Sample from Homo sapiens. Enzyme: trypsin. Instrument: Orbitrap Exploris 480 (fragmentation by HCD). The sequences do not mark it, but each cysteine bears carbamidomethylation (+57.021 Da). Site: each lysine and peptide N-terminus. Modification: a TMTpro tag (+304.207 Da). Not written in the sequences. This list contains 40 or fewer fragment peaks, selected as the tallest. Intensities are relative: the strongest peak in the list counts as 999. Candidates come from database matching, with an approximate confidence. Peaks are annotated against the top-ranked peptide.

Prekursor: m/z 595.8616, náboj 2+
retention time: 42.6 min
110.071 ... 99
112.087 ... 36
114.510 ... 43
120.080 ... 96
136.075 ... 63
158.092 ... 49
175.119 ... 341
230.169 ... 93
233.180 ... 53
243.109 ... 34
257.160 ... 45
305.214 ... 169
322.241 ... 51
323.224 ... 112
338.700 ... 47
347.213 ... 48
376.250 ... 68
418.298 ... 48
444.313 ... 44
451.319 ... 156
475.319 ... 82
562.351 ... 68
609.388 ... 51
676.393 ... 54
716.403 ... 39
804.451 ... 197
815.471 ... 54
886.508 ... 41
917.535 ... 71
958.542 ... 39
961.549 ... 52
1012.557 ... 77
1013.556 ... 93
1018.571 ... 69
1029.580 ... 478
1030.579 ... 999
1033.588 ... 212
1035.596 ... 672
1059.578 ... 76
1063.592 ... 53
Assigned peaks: 112.087 imm R-17, 158.092 y(1)-17, 175.119 y(1), 257.160 y(2)-17, 305.214 tag ion, 376.250 b(1), 475.319 b(2), 562.351 b(3), 676.393 b(4), 716.403 y(6), 804.451 b(5), 815.471 y(7), 917.535 b(6)
Rank 1: AVSNQIVR, confident, 99%
PTMs: only the fixed ones | Cleavages seen: 7 of 7 | Protein: Eosinophil peroxidase (EPX, P11678) | Residues: 201-208 | Species: Homo sapiens | Observed mass: 1189.709 Da | Residues the ladder does not order: none